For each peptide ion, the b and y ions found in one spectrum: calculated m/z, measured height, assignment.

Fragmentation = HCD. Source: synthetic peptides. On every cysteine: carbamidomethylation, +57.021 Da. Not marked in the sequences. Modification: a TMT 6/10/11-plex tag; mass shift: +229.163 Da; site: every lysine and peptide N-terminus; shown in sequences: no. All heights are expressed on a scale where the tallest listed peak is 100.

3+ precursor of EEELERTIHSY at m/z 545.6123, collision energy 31
182.081 (15) "y1"
269.113 (24) "y2"
359.213 (2) "b1"
406.172 (4) "y3"
488.255 (7) "b2"
508.267 (8) "b6^2"
509.769 (1) "y8^2"
558.790 (26) "b7^2"
615.332 (100) "b8^2"
617.298 (13) "b3"
683.862 (75) "b9^2"
727.378 (8) "b10^2"
730.382 (5) "b4"
859.425 (4) "b5"
905.448 (1) "y7"
1229.657 (3) "b8"

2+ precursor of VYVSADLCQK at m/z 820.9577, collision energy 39
329.239 (100) "b1"
376.276 (42) "y1"
492.302 (78) "b2"
504.334 (23) "y2"
591.370 (29) "b3"
664.365 (25) "y3"
678.402 (18) "b4"
749.440 (7) "b5"
777.449 (32) "y4"
864.466 (38) "b6"
892.476 (11) "y5"
963.513 (7) "y6"
977.551 (6) "b7"
1050.545 (16) "y7"
1137.581 (3) "b8"
1149.614 (7) "y8"
1265.640 (2) "b9"
1312.677 (8) "y9"

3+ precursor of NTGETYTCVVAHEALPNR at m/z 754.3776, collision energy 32
175.119 (23) "y1"
289.162 (3) "y2"
344.213 (12) "b1"
386.215 (74) "y3"
418.722 (82) "y7^2"
445.261 (8) "b2"
454.241 (34) "y8^2"
502.282 (7) "b3"
503.775 (22) "y9^2"
553.309 (9) "y10^2"
570.336 (88) "y5"
631.325 (43) "b4"
633.325 (10) "y11^2"
683.848 (7) "y12^2"
699.378 (100) "y6"
732.373 (85) "b5"
765.380 (2) "y13^2"
781.877 (17) "b12^2"
815.904 (3) "y14^2"
836.437 (100) "y7"
846.398 (33) "b13^2"
880.425 (2) "y15^2"
881.917 (31) "b14^2"
895.436 (39) "b6"
907.474 (100) "y8"
908.936 (1) "y16^2"
938.459 (16) "b15^2"
959.460 (2) "y17^2"
996.484 (27) "b7"
1006.543 (61) "y9"
1044.007 (3) "b17^2"
1105.611 (13) "y10"
1156.514 (26) "b8"
1255.583 (18) "b9"
1265.642 (10) "y11"
1354.651 (9) "b10"
1366.690 (5) "y12"
1425.688 (10) "b11"

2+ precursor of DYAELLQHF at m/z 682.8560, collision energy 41
303.145 (17) "y2"
345.197 (14) "b1"
508.260 (16) "b2"
579.298 (24) "b3"
708.340 (100) "b4"
821.424 (51) "b5"
934.508 (13) "b6"
1062.567 (3) "b7"

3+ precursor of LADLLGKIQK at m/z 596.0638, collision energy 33
343.254 (21) "b1"
376.276 (13) "y1"
414.291 (9) "b2"
487.842 (6) "y4^2"
504.334 (18) "y2"
516.352 (27) "y5^2"
529.318 (59) "b3"
572.895 (17) "y6^2"
585.387 (32) "b7^2"
617.418 (14) "y3"
629.437 (100) "y7^2"
641.929 (18) "b8^2"
686.950 (17) "y8^2"
705.958 (11) "b9^2"
722.469 (43) "y9^2"
755.486 (8) "b5"
812.508 (2) "b6"

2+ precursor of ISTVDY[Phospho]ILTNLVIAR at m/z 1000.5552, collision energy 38
175.119 (79) "y1"
246.156 (35) "y2"
343.254 (100) "b1"
359.240 (27) "y3"
430.286 (51) "b2"
458.309 (11) "y4"
531.334 (51) "b3"
571.393 (19) "y5"
630.402 (22) "b4"
685.436 (20) "y6"
745.429 (89) "b5"
786.483 (36) "y7"
899.567 (12) "y8"
988.459 (48) "b6"
1012.651 (15) "y9"
1101.543 (38) "b7"
1214.627 (14) "b8"
1255.681 (36) "y10"
1370.708 (17) "y11"
1542.802 (11) "b11"
1657.856 (30) "y14"

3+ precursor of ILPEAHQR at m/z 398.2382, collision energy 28
175.119 (43) "y1"
220.622 (30) "y3^2"
256.140 (14) "y4^2"
303.178 (26) "y2"
343.254 (61) "b1"
369.188 (9) "y6^2"
440.236 (30) "y3"
456.338 (100) "b2"
511.274 (37) "y4"
553.391 (2) "b3"
640.316 (19) "y5"
682.434 (26) "b4"
737.369 (13) "y6"
753.471 (7) "b5"
850.453 (1) "y7"

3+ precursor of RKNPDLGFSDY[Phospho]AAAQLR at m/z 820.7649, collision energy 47
175.119 (100) "y1"
288.203 (24) "y2"
372.268 (5) "b2^2"
386.271 (26) "b1"
416.262 (11) "y3"
429.290 (9) "b3^2"
477.816 (8) "b4^2"
487.299 (16) "y4"
535.330 (74) "b5^2"
558.336 (11) "y5"
620.382 (12) "b7^2"
629.373 (9) "y6"
693.917 (4) "b8^2"
737.433 (5) "b9^2"
794.946 (51) "b10^2"
857.572 (4) "b3"
872.403 (13) "y7"
1069.652 (4) "b5"

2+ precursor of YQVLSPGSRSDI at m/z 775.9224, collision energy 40
132.102 (4) "y1"
247.129 (4) "y2"
334.161 (2) "y3"
366.188 (2) "y7^2"
393.234 (71) "b1"
490.262 (3) "y4"
521.292 (100) "b2"
577.294 (3) "y5"
609.346 (12) "b9^2"
620.361 (71) "b3"
634.315 (3) "y6"
652.862 (3) "b10^2"
710.375 (26) "b11^2"
731.368 (28) "y7"
733.445 (55) "b4"
818.400 (30) "y8"
820.477 (42) "b5"
931.484 (17) "y9"
974.551 (4) "b7"
1030.553 (13) "y10"
1061.583 (5) "b8"
1158.611 (13) "y11"